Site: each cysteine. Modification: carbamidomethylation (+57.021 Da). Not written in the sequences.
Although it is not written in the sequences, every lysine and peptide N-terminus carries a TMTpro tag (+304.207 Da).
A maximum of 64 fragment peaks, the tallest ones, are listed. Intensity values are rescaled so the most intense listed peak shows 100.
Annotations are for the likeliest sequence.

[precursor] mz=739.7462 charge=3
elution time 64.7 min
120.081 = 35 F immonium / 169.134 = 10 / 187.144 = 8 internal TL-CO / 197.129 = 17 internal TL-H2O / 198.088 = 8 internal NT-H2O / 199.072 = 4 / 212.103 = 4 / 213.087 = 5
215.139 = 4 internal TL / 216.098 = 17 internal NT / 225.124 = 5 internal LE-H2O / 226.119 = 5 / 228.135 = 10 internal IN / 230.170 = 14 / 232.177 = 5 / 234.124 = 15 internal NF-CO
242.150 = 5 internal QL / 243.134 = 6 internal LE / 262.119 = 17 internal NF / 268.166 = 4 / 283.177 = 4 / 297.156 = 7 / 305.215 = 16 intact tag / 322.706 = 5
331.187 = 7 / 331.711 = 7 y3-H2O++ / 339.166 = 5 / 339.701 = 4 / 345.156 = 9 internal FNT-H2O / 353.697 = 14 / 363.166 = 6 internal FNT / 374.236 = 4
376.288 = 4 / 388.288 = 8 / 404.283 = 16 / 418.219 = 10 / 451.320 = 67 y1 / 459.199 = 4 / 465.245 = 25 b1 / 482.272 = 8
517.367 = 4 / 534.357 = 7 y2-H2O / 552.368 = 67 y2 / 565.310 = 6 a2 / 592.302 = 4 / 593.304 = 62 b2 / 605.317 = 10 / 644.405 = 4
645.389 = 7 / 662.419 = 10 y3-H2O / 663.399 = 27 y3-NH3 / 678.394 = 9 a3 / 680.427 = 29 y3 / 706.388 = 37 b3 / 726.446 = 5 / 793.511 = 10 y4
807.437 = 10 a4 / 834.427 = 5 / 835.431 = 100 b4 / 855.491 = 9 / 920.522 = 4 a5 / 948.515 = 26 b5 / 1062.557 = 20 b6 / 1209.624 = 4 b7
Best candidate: CQLEINFNTLQTK
Conf.: 0.99
Modifications: only the fixed ones
Molecular formula: C85[13C]14H163N21[15N]4O29S
Monoisotopic mass: 2216.2120 Da
Precursor error: +2.1 ppm
Bond coverage: 11 of 12
Stretches of unproven order: N8-T9

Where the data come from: The sample under study is from Rattus norvegicus. Sample details: material: whole brain. Proteins were subjected to digestion with trypsin. Spectra from Orbitrap Fusion, fragmentation method HCD.